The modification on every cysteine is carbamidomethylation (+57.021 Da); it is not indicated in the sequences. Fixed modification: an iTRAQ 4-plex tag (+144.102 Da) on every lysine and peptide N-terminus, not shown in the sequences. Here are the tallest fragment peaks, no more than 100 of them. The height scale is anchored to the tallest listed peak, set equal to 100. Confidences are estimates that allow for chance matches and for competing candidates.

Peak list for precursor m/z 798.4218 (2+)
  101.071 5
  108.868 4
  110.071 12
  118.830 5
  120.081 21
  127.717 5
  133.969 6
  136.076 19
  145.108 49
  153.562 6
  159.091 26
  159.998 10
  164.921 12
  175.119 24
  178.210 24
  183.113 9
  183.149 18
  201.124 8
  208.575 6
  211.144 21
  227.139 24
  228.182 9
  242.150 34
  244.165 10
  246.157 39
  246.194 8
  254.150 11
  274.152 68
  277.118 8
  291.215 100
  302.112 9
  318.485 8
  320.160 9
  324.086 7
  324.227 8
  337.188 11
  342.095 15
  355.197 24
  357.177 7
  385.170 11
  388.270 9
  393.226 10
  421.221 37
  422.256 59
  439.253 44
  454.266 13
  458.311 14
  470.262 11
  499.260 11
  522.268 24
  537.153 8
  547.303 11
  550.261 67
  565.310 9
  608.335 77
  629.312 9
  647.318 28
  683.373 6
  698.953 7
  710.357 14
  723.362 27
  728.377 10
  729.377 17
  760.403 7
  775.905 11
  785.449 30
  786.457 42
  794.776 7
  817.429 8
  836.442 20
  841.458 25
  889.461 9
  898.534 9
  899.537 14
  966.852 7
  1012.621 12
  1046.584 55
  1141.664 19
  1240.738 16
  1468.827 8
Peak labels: y1 291.215; y2 422.256; y3 608.335; y4 723.362; y5 836.442; y7 1046.584; b1 274.152; b2 421.221; b3 550.261; b4 647.318; b5 760.403; b4-18 629.312; a1 246.157; a2 393.226; a3 522.268; internal-PL-28 183.149; internal-PL 211.144; internal-FE 277.118; internal-N[+0.9840]W 302.112; internal-PLL 324.227; internal-PLLN[+0.9840] 439.253; F immonium 120.081; W immonium 159.091; tag ion 145.108
Matches:
1) EFEPLLN[+0.9840]WMK, 0.99
Modified residues: deamidation on N7 | Calculated mass: 1594.8309 Da | Error: -1.2 ppm | Matched intensity: 54% | Protein's organism: Mus musculus | Precursor neutral mass: 1594.829 Da | Order not fixed by the main ion series: none

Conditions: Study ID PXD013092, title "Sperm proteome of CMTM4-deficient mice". Species of origin: Mus musculus. Sample conditions: material: sperm; itraq mix: Cmtm4 knockout and wild type. Digested with trypsin. Acquired on Q Exactive.